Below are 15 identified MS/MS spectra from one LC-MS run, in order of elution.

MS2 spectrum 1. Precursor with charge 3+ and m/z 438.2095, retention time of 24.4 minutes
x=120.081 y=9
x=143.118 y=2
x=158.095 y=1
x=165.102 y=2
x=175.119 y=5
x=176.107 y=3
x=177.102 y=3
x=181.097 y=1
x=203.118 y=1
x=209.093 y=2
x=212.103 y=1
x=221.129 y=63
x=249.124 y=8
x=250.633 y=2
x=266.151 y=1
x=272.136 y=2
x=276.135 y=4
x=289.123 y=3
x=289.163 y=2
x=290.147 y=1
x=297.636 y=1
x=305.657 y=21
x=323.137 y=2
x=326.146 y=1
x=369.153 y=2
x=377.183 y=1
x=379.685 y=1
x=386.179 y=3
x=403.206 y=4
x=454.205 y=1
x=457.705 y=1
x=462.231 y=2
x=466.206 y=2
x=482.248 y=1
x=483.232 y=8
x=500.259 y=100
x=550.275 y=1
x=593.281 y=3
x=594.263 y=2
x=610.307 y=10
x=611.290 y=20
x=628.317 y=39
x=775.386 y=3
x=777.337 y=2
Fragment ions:
175.119: y1 +R
290.147: y2 +D
777.337: y7
457.705: y8^2 +H
158.095: y1-NH3
272.136: y2-H2O
143.118: a2
Sequence: AVVEHAETADDR
Confidence: 0.90
Other contenders: none found
Modified residues: none | Bonds covered: 4 of 11 | Species: Mycobacterium tuberculosis
Probable co-eluting peptide: TFQPNNR (2+, m/z 438.72): b2 249.124, y2 289.163, b3 377.183, y3 403.206, y4 500.259, y5 628.317, y6 775.386

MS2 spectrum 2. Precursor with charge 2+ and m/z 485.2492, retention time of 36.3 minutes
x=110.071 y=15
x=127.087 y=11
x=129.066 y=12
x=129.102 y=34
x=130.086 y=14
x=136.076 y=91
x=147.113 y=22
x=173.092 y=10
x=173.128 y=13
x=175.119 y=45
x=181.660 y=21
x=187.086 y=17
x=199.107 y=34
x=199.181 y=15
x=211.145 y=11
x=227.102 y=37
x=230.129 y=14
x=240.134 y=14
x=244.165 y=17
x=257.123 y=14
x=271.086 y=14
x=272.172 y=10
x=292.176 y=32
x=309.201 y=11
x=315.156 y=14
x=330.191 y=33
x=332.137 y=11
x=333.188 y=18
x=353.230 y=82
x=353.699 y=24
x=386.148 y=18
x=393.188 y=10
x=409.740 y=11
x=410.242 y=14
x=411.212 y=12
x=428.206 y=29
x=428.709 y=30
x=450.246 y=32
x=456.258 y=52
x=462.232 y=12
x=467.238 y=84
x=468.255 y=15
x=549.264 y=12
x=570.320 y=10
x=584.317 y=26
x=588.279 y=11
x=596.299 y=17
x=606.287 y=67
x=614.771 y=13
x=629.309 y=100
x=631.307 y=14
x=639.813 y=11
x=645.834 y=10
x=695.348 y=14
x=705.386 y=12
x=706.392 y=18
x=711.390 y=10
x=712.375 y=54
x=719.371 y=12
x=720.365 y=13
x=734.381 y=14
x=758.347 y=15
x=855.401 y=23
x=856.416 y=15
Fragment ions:
175.119: y1 +R
272.172: y2 +P
456.258: y4 +PS
584.317: y5 +Q
712.375: y6 +Q
695.348: y6-NH3
230.129: a2
Sequence: AWQQPSPR
Confidence: 0.90
Other contenders: none found
Modified residues: none | Bonds covered: 5 of 7 | Species: Mycobacterium tuberculosis

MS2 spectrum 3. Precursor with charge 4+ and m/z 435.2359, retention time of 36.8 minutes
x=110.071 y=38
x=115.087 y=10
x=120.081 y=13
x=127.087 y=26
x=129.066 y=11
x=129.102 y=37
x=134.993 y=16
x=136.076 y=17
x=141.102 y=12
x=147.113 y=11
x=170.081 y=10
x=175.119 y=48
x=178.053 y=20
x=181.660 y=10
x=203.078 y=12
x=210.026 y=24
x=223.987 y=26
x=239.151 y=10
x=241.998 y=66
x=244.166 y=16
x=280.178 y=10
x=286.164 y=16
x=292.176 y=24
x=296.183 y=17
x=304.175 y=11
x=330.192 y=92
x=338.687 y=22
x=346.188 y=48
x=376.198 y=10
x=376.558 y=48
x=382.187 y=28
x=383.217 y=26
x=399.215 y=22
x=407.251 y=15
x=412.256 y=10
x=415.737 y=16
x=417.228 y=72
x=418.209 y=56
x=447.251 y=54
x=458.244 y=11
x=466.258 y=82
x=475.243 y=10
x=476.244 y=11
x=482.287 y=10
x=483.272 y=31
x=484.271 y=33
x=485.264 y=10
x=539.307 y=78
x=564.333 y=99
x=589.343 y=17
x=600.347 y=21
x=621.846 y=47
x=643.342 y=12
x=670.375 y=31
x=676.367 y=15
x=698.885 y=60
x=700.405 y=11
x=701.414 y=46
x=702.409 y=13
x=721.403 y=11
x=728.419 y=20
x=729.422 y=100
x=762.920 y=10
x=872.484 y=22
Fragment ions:
175.119: y1 +R
383.217: y3 +HA
482.287: y4 +V
539.307: y5 +G
676.367: y6 +H
338.687: y6^2
872.484: y8 +PV
564.333: y10^2 +VR
376.558: y10^3
621.846: y11^2 +D
670.375: y12^2 +P
447.251: y12^3
698.885: y13^2 +G
466.258: y13^3
762.920: y15^2 +GA
110.071: H immonium
Sequence: GGVGAGPDVRPVHGVHAR
Confidence: 0.99
Other contenders: none found
Modified residues: none | Bonds covered: 11 of 17 | Species: Mycobacterium tuberculosis

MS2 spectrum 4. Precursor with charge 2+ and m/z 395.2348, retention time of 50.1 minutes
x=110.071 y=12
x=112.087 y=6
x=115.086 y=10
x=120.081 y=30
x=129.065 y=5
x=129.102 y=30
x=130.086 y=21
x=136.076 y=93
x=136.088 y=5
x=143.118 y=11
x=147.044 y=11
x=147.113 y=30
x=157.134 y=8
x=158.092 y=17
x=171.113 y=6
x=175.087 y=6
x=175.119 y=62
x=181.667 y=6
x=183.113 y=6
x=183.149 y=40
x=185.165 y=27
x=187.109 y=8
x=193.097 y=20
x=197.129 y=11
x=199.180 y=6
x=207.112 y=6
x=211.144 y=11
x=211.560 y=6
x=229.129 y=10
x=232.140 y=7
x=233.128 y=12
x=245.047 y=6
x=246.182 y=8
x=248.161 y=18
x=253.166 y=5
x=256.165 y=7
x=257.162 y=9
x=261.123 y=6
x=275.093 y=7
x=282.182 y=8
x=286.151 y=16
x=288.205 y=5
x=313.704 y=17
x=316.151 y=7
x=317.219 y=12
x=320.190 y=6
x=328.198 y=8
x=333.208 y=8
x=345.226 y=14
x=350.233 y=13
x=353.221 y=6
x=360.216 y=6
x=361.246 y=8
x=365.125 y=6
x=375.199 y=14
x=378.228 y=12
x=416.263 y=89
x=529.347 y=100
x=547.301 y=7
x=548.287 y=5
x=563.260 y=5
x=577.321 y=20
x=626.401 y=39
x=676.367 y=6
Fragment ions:
175.119: y1 +R
345.226: y3 +AV
416.263: y4 +A
529.347: y5 +L
626.401: y6 +P
313.704: y6^2
261.123: b2 +YP
158.092: y1-NH3
257.162: y2-NH3
328.198: y3-NH3
233.128: a2
143.118: internal AV-CO
171.113: internal AV
183.149: internal PL-CO
211.144: internal PL
256.165: internal LAA
282.182: internal PLA
353.221: internal PLAA
112.087: R-NH3 immonium
136.076: Y immonium
Sequence: YPLAAVR
Confidence: 0.99
Other contenders: none found
Modified residues: none | Bonds covered: 5 of 6 | Species: Mycobacterium tuberculosis

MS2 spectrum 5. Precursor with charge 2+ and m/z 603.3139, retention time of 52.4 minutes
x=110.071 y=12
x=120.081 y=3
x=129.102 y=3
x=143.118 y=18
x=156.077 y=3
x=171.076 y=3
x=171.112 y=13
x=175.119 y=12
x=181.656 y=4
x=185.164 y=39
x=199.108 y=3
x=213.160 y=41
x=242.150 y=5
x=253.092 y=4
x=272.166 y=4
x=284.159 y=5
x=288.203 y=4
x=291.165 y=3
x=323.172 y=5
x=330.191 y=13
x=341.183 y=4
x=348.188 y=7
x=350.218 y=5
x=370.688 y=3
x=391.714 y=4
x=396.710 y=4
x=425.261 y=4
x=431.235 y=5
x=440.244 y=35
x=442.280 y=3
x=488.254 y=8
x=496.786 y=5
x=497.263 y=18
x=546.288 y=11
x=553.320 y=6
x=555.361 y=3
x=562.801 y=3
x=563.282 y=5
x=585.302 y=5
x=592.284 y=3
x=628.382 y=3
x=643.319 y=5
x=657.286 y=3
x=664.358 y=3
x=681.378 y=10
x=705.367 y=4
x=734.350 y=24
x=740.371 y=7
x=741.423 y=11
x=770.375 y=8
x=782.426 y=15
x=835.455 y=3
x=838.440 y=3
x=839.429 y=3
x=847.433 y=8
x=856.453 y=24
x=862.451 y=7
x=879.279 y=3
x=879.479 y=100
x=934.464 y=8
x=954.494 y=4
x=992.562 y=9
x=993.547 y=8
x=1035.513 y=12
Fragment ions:
291.165: y3 +SGK
348.188: y4 +G
546.288: y6 +PT
734.350: y8 +MG
847.433: y9 +L
934.464: y10 +S
1035.513: y11 +T
171.112: b2 +AV
129.102: y1-H2O
341.183: b4-H2O
585.302: b6-H2O
143.118: a2
Sequence: AVTSLMGPTGSGK
Confidence: 0.99
Other contenders: none found
Modified residues: none | Bonds covered: 7 of 12 | Species: Mycobacterium tuberculosis
Probable co-eluting peptide: VLIPTQQHIR (2+, m/z 602.86): y1 175.119, b2 213.160, y2 288.203, y3 425.261, y4 553.320, y5 681.378, y6 782.426, y7 879.479, y8 992.562

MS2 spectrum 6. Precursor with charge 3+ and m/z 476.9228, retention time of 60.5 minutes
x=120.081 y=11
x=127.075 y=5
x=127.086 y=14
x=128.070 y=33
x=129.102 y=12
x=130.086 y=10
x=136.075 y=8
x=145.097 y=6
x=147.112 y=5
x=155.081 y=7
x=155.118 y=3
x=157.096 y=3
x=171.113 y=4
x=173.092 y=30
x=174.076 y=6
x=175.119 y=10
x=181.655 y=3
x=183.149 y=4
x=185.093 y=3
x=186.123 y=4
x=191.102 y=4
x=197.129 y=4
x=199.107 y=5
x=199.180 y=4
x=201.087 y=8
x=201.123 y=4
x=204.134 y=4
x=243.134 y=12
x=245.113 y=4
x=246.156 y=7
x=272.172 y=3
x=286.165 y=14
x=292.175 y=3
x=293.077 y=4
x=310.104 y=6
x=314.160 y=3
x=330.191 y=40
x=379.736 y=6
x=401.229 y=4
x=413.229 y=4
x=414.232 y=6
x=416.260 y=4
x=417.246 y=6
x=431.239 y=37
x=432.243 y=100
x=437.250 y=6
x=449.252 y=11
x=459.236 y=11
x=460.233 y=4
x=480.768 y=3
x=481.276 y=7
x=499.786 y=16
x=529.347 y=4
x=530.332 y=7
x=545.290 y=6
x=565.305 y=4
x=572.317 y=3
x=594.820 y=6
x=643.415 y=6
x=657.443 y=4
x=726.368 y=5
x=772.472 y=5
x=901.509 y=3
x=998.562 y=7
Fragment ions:
175.119: y1 +R
416.260: y4 +AAV
529.347: y5 +L
657.443: y6 +K
772.472: y7 +D
901.509: y8 +E
998.562: y9 +P
499.786: y9^2
565.305: y10^2 +M
201.087: b2 +AE
173.092: a2
Sequence: AEVMPEDKLAAVR
Confidence: 0.99
Other contenders: none found
Modified residues: none | Bonds covered: 9 of 12 | Species: Mycobacterium tuberculosis

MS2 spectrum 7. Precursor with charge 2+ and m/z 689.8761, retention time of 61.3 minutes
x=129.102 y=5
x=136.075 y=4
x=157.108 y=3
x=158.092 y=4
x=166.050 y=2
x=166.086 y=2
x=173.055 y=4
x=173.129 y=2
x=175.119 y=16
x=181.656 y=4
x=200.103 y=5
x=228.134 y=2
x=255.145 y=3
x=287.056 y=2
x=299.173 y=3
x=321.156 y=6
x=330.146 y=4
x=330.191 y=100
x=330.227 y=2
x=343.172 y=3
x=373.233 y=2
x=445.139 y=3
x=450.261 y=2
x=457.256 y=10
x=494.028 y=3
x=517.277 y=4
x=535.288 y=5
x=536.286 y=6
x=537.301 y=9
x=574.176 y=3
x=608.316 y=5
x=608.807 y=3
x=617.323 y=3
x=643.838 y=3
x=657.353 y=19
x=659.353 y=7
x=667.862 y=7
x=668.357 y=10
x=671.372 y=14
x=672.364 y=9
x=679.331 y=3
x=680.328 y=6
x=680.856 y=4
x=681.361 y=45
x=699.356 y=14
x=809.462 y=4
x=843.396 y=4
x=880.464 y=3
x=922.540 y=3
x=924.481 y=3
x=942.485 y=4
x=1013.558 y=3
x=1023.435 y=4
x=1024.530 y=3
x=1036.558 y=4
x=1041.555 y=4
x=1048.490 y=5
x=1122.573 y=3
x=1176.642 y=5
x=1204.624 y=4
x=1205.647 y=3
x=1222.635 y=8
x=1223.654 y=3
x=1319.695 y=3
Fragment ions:
175.119: y1 +R
809.462: y7
922.540: y8 +I
1036.558: y9 +N
1222.635: y11 +GE
343.172: b3 +RGE
942.485: b9
1041.555: b10 +V
1204.624: b11 +Y
157.108: y1-H2O
158.092: y1-NH3
321.156: y2-NH3
924.481: b9-H2O
1024.530: b10-NH3
680.856: precursor-H2O^2
681.361: precursor-NH3^2
136.075: Y immonium
Sequence: RGENIGLTTVYR
Confidence: 0.99
Other contenders: none found
Modified residues: none | Bonds covered: 7 of 11 | Species: Mycobacterium tuberculosis

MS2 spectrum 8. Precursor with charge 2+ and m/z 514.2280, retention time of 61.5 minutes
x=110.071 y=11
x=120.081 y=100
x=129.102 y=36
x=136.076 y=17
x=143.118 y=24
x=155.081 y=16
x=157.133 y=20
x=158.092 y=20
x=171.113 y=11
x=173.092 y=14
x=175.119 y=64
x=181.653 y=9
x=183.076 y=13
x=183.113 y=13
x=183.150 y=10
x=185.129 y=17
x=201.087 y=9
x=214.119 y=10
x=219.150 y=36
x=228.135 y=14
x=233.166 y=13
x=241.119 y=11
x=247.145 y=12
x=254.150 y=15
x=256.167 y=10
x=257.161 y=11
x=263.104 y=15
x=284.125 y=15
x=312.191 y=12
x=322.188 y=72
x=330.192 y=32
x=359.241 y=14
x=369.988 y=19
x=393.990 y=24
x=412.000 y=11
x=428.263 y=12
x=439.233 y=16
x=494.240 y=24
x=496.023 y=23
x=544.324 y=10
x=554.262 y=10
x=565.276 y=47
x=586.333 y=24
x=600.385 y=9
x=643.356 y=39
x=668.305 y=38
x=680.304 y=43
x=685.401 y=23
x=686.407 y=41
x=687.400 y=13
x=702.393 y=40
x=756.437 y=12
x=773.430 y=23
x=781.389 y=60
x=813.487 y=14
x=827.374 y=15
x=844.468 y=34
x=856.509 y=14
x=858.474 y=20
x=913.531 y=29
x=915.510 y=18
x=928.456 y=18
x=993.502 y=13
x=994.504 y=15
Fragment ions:
175.119: y1 +R
322.188: y2 +F
494.240: y4 +GD
565.276: y5 +A
680.304: y6 +D
827.374: y7 +F
201.087: b2 +EA
158.092: y1-NH3
183.076: b2-H2O
173.092: a2
120.081: F immonium
Sequence: EAFDAGDFR
Confidence: 0.99
Other contenders: none found
Modified residues: none | Bonds covered: 6 of 8 | Species: Mycobacterium tuberculosis
Probable co-eluting peptide: VFLNDYTR (2+, m/z 514.26): b2 247.145, y3 439.233, y4 554.262, y5 668.305, y6 781.389, y7 928.456

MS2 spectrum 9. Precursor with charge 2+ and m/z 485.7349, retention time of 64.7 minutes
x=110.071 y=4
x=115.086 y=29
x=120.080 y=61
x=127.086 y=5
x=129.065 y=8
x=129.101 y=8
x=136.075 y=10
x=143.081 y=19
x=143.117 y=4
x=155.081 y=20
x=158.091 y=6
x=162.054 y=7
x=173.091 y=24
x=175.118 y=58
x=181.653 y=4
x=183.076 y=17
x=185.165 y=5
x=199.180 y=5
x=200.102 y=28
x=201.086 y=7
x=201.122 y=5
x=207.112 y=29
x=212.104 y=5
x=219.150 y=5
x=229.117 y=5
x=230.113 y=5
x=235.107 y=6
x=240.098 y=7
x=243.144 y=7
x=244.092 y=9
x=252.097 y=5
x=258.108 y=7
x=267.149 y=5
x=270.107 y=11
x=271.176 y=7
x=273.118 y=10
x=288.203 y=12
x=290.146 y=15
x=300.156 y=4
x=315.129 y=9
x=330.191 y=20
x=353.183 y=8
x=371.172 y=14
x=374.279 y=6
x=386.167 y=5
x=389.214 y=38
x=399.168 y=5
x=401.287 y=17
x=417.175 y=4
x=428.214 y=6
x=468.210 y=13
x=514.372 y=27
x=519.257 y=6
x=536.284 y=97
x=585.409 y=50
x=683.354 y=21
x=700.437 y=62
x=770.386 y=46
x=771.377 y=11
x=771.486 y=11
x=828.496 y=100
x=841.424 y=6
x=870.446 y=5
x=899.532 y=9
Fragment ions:
175.118: y1 +R
290.146: y2 +D
389.214: y3 +V
536.284: y4 +F
683.354: y5 +F
770.386: y6 +S
841.424: y7 +A
201.086: b2 +EA
158.091: y1-NH3
273.118: y2-NH3
519.257: y4-NH3
183.076: b2-H2O
270.107: b3-H2O
417.175: b4-H2O
173.091: a2
120.080: F immonium
Sequence: EASFFVDR
Confidence: 0.99
Other contenders: none found
Modified residues: none | Bonds covered: 7 of 7 | Species: Mycobacterium tuberculosis
Probable co-eluting peptide: AAGADALIIR (2+, m/z 485.79): b2 143.081, b3 200.102, y2 288.203, b5 386.167, y3 401.287, y4 514.372, y5 585.409, y6 700.437, y8 828.496, y9 899.532

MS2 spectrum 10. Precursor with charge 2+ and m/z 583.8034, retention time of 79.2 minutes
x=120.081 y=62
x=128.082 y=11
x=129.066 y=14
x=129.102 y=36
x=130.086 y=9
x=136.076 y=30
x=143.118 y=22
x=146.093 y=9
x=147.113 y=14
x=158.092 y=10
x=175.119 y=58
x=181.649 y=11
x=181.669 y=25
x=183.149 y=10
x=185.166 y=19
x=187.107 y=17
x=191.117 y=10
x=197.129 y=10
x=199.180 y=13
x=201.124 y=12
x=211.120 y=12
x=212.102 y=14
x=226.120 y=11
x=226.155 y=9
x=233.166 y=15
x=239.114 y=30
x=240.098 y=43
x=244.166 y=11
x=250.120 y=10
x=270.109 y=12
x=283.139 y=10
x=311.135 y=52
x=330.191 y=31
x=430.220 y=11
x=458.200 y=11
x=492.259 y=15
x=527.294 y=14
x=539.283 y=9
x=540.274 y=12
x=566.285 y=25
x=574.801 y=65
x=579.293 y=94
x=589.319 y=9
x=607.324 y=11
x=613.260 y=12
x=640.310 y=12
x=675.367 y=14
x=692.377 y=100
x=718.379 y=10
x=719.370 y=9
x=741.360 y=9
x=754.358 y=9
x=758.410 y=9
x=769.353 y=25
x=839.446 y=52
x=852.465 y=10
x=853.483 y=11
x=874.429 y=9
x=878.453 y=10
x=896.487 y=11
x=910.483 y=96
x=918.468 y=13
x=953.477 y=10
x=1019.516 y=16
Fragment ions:
175.119: y1 +R
492.259: y4 +SVM
579.293: y5 +S
692.377: y6 +L
839.446: y7 +F
910.483: y8 +A
158.092: y1-NH3
239.114: b2-H2O
240.098: b2-NH3
311.135: b3-NH3
458.200: b4-NH3
574.801: precursor-H2O^2
187.107: internal SV
201.124: internal LS
120.081: F immonium
Sequence: QQAFLSSVMR
Confidence: 0.99
Other contenders: none found
Modified residues: none | Bonds covered: 6 of 9 | Species: Mycobacterium tuberculosis

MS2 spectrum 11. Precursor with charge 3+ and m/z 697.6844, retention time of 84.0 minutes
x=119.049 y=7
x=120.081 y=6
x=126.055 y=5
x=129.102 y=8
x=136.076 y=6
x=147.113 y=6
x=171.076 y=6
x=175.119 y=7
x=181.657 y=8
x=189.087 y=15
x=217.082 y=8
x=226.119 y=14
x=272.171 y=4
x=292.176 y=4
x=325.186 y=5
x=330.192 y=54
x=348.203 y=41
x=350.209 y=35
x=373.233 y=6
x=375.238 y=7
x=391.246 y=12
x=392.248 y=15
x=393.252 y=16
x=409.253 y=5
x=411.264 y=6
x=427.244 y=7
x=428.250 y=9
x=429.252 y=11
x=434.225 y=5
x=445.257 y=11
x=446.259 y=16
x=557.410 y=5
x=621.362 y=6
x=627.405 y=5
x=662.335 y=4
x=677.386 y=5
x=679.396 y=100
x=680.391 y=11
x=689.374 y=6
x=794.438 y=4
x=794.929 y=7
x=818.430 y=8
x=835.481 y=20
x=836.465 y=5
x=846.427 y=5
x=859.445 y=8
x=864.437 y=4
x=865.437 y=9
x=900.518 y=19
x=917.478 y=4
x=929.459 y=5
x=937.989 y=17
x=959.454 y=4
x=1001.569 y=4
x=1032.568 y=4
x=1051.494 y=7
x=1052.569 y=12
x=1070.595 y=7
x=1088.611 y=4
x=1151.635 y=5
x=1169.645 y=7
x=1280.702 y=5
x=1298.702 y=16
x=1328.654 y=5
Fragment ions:
147.113: y1 +K
434.225: y4 +SAE
662.335: y6 +DI
818.430: y8 +GV
917.478: y9 +V
794.438: y15^2
937.989: y18^2 +GTE
217.082: b2 +SE
129.102: y1-H2O
929.459: y18-NH3^2
189.087: a2
120.081: F immonium
Sequence: SEGTEFRPGVNVGVDISAEK
Confidence: 0.90
Other contenders: none found
Modified residues: none | Bonds covered: 7 of 19 | Species: Mycobacterium tuberculosis

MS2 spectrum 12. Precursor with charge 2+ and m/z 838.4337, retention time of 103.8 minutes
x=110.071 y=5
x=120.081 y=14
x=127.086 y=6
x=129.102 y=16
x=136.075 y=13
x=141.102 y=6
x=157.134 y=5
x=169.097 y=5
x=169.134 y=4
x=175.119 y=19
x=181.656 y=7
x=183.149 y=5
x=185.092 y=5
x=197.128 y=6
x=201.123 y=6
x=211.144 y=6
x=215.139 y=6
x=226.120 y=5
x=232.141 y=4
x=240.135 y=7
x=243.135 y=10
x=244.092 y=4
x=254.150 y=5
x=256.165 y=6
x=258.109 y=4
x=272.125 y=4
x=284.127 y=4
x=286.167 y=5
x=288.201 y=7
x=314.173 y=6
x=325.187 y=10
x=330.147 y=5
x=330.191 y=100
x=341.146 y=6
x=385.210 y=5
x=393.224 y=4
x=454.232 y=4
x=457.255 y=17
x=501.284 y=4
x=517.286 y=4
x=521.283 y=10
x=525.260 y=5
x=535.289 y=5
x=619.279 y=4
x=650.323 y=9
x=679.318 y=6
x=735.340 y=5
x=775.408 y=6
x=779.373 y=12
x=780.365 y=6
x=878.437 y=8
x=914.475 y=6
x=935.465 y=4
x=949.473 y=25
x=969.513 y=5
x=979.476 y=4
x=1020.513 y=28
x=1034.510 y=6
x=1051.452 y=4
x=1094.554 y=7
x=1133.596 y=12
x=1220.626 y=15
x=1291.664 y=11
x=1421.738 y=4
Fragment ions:
175.119: y1 +R
393.224: y3 +FA
521.283: y5 +GA
650.323: y6 +E
779.373: y7 +E
878.437: y8 +V
949.473: y9 +A
1020.513: y10 +A
1133.596: y11 +L
1220.626: y12 +S
1291.664: y13 +A
256.165: b3 +AAL
385.210: b4 +E
258.109: internal EGA
314.173: internal ALE
120.081: F immonium
Sequence: AALEASLAAVEEGAFAR
Confidence: 0.99
Other contenders: none found
Modified residues: none | Bonds covered: 12 of 16 | Species: Mycobacterium tuberculosis

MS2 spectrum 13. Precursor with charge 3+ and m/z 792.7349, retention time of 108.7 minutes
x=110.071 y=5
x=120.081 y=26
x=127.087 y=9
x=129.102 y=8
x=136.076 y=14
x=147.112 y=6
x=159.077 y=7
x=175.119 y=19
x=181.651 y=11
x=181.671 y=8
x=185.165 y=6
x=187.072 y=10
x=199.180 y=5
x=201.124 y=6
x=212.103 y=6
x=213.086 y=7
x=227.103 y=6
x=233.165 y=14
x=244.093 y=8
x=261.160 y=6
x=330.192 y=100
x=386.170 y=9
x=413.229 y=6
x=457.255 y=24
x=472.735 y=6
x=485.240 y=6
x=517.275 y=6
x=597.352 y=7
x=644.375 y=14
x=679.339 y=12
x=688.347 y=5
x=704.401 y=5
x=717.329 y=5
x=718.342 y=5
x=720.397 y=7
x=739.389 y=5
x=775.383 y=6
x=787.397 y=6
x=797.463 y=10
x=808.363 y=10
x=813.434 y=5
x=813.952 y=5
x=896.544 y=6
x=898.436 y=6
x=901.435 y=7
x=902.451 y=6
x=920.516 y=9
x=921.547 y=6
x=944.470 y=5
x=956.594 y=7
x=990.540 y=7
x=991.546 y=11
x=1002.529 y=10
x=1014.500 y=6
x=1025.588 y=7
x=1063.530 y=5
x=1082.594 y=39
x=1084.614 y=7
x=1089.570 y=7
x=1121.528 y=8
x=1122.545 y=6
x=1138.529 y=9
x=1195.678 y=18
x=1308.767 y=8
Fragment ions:
175.119: y1 +R
597.352: y5
797.463: y7 +SL
896.544: y8 +V
1025.588: y9 +E
1082.594: y10 +G
1195.678: y11 +I
1308.767: y12 +L
720.397: y13^2 +M
808.363: b8
944.470: y17-H2O^2
110.071: H immonium
136.076: Y immonium
Sequence: QSGTPSSYEMLIGEVSLHTALR
Confidence: 0.90
Other contenders: none found
Modified residues: none | Bonds covered: 10 of 21 | Species: Mycobacterium tuberculosis
Probable co-eluting peptide: DAGAAVVATATAGDDVAQFGAILDR (3+, m/z 792.40): b2 187.072, b3 244.093, b5 386.170, b6 485.240, y6 644.375, y9 990.540

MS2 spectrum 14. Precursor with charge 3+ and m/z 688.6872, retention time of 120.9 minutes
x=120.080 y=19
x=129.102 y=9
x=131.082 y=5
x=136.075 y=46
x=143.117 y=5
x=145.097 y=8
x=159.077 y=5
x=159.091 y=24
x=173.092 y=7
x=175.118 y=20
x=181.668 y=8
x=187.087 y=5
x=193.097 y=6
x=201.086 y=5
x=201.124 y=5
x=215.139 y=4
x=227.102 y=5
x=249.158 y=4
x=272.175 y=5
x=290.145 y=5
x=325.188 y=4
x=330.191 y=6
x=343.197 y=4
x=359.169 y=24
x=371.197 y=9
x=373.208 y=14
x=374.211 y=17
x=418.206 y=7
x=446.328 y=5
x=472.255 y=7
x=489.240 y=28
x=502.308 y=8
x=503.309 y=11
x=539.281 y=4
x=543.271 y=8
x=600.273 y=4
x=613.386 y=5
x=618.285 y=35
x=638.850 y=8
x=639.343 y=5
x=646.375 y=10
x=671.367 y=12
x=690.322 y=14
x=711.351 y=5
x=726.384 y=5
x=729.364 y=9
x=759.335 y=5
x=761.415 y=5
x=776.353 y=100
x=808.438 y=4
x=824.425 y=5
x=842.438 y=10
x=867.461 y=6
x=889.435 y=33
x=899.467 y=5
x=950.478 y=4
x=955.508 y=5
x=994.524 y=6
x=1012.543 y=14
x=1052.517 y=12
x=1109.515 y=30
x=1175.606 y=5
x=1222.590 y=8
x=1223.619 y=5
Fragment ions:
175.118: y1 +R
290.145: y2 +D
418.206: y3 +Q
489.240: y4 +A
618.285: y5 +E
776.353: y7 +SA
889.435: y8 +L
1109.515: y10 +GY
1222.590: y11 +L
173.092: b2 +TA
359.169: b3 +W
472.255: b4 +I
729.364: b7 +AEG
842.438: b8 +L
1012.543: b10 +LG
1175.606: b11 +Y
600.273: y5-H2O
711.351: b7-H2O
824.425: b8-H2O
994.524: b10-H2O
145.097: a2
131.082: internal SA-CO
159.077: internal SA
201.086: internal AE
201.124: internal LS
136.075: Y immonium
159.091: W immonium
Sequence: TAWIAEGLLGYLSAEAQDR
Confidence: 0.99
Other contenders: none found
Modified residues: none | Bonds covered: 14 of 18 | Species: Mycobacterium tuberculosis

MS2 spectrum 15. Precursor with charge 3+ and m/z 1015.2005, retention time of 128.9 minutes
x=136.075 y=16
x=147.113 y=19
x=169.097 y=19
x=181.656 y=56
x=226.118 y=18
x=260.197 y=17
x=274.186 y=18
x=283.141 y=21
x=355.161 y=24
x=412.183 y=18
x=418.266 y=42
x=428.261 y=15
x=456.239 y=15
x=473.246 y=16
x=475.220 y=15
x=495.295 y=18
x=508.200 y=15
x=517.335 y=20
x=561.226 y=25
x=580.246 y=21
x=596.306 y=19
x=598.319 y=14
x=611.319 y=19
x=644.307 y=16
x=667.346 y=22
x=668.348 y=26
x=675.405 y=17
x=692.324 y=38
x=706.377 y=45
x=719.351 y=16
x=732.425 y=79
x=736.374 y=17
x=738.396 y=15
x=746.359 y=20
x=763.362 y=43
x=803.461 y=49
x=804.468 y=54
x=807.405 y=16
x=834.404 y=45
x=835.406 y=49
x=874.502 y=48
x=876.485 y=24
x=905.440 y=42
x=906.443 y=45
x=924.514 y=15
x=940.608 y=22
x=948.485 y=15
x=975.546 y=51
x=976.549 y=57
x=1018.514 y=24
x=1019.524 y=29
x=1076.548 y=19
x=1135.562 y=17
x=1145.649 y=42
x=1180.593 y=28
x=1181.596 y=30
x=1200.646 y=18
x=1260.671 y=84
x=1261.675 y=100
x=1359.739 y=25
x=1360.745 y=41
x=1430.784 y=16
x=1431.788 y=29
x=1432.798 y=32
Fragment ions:
147.113: y1 +K
260.197: y2 +L
418.266: y4 +SA
517.335: y5 +V
675.405: y7 +SA
732.425: y8 +G
803.461: y9 +A
874.502: y10 +A
975.546: y11 +T
1145.649: y13 +GL
1260.671: y14 +D
1359.739: y15 +V
1430.784: y16 +A
508.200: b5
692.324: b7 +AL
763.362: b8 +A
834.404: b9 +A
905.440: b10 +A
1018.514: b11 +L
561.226: b6-H2O
226.118: internal GPA
355.161: internal PAAD
136.075: Y immonium
906.443: b10 M+1
976.549: y11 M+1
1019.524: b11 M+1
1261.675: y14 M+1
1360.745: y15 M+1
Sequence: SGYEAALAAALGPAADALAVDGLTAAGSAVSALK
Confidence: 0.99
Other contenders: none found
Modified residues: none | Bonds covered: 19 of 33 | Species: Mycobacterium tuberculosis

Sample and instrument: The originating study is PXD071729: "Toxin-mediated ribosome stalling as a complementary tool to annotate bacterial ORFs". Origin (species): Mycobacterium tuberculosis H37Rv. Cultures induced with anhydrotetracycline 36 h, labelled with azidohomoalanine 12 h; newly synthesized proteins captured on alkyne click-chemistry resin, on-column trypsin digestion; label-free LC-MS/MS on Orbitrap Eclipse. The digestion used trypsin. Acquisition instrument: Orbitrap Eclipse.